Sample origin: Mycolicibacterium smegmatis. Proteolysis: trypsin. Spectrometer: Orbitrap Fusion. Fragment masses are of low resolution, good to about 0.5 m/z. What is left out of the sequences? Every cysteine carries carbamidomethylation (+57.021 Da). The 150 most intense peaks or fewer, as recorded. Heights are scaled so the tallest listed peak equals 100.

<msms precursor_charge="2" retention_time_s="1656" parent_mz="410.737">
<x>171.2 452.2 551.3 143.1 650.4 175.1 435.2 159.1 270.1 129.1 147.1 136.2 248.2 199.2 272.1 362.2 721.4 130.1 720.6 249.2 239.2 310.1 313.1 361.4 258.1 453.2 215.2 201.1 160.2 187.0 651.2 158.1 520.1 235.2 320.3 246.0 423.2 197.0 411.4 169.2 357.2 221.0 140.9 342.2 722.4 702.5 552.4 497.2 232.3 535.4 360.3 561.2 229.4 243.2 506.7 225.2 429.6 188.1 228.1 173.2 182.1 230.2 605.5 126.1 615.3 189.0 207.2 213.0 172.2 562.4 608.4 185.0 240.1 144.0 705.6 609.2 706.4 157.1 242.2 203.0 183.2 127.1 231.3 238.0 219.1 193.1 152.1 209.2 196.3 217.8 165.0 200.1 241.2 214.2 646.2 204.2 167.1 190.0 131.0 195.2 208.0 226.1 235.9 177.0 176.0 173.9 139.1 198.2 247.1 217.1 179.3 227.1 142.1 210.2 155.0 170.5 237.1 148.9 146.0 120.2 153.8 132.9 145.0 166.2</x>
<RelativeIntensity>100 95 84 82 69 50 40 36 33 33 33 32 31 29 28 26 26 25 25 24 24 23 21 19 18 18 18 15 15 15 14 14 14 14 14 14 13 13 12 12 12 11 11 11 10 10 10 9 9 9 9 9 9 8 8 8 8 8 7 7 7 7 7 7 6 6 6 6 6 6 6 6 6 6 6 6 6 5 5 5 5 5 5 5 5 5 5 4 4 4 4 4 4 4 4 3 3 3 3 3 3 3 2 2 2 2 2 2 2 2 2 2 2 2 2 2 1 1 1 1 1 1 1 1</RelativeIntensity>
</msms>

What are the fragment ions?
136.2 is imm(Y) | 143.1 is a2 | 157.1 is y1-H2O | 158.1 is y1-NH3 | 171.2 is b2 | 175.1 is y1 | 232.3 is y2 | 242.2 is a3 | 270.1 is b3 | 272.1 is y3-NH3 | 361.4 is y7²⁺ | 452.2 is y4 | 453.2 is y4 isotope | 551.3 is y5 | 552.4 is y5 isotope | 650.4 is y6 | 721.4 is y7 | 722.4 is y7 isotope

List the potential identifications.
VAVVYGGR [secure]

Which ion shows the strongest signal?
m/z 171.2: b2, the first 2 residues (VA), charge 1+.

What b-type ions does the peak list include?
b2 and b3.

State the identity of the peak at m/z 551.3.
Ion y5 is the peak at m/z 551.3: the last 5 residues (VYGGR), charge 1+.